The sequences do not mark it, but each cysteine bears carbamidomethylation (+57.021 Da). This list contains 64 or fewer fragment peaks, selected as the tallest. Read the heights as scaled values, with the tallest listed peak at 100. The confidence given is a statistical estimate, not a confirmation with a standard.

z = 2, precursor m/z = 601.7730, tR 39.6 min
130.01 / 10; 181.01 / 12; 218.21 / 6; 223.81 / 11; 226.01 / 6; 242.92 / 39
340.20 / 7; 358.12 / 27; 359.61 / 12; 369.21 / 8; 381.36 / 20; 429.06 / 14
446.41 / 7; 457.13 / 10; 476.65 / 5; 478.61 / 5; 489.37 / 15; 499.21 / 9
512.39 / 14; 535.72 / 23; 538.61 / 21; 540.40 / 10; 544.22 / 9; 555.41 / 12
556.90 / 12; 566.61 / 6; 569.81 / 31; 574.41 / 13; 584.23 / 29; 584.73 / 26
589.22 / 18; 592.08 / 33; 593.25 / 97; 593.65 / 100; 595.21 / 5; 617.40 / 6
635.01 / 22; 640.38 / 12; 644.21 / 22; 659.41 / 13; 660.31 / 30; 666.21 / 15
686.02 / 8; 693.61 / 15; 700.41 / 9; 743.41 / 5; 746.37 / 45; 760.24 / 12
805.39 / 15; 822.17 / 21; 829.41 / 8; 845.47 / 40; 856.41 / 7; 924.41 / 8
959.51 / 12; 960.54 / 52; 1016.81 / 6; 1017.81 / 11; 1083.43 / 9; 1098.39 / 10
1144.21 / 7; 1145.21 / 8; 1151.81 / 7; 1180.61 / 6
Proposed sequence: NQDVSFMHPK
Confidence: very strong, 99%
Runners-up: none in contention
Modified residues: none | Elemental formula: C52H79N15O16S | Share of listed intensity explained: 39% | Backbone bonds with an ion: 7 of 9 | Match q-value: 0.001 | From protein: Periplasmic binding domain-containing protein (dnm_002270, A0A975BF93) | Precursor neutral mass: 1201.531 Da
Peak assignments: 381.36 -> y3; 512.39 -> y4; 659.41 -> y5; 746.37 -> y6; 845.47 -> y7; 960.54 -> y8; 242.92 -> b2; 358.12 -> b3; 457.13 -> b4; 544.22 -> b5; 822.17 -> b7; 959.51 -> b8; 130.01 -> y1-NH3; 226.01 -> b2-NH3; 340.20 -> b3-H2O; 805.39 -> b7-NH3; 593.65 -> parent-NH3^2

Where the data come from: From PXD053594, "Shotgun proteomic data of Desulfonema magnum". Sample origin: Desulfonema magnum str. Montpellier. Experimental condition: material: cells; medium: succinate; extract: whole-cell lysate, in-solution tryptic digest (shotgun). The enzyme used for digestion was trypsin. Spectra from Bruker Daltonics amaZon series. The fragment scans are low resolution (about ±0.5 m/z).